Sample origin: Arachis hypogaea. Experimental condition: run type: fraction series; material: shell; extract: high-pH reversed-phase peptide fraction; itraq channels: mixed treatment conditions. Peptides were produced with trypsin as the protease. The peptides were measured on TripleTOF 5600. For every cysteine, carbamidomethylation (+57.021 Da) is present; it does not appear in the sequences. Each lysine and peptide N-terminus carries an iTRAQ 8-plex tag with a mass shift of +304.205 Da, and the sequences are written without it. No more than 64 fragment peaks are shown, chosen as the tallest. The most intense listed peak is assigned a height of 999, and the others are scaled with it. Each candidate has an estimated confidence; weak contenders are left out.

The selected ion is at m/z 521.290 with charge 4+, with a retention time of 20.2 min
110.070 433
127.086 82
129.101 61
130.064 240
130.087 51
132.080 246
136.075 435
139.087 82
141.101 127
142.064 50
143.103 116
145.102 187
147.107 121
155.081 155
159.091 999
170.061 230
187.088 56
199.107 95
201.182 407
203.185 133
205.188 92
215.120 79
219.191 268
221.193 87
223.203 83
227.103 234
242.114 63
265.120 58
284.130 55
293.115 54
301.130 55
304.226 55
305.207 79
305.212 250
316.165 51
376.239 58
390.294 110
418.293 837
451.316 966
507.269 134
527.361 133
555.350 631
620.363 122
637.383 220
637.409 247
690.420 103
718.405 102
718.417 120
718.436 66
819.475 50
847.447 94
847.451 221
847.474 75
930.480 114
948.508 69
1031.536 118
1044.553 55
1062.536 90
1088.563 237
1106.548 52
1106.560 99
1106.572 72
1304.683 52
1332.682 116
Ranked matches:
1) IHYETTGPEIWK - high
Modified residues: only the fixed ones; Chemical formula: C83[13C]14H148N22[15N]2O26; Calculated mass: 2081.1407 Da; Intensity explained: 62%; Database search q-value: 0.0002; Residues whose order the peaks leave open: T6-G7, P8-E9
Assignments: y(1) 451.316, y(2) 637.409, b(1) 418.293, b(2) 555.350, b(3) 718.417, b(4) 847.451, b(5) 948.508, b(7) 1106.572, b(9) 1332.682, y(2)-NH3 620.363, b(5)-H2O 930.480, b(6)-H2O 1031.536, b(7)-H2O 1088.563, a(1) 390.294, a(2) 527.361, a(3) 690.420, GP-CO internal 127.086, GP internal 155.081, PE-CO internal 199.107, PE internal 227.103, YE internal 293.115, HY internal 301.130, imm H 110.070, imm Y 136.075, imm W 159.091, cleaved tag 305.212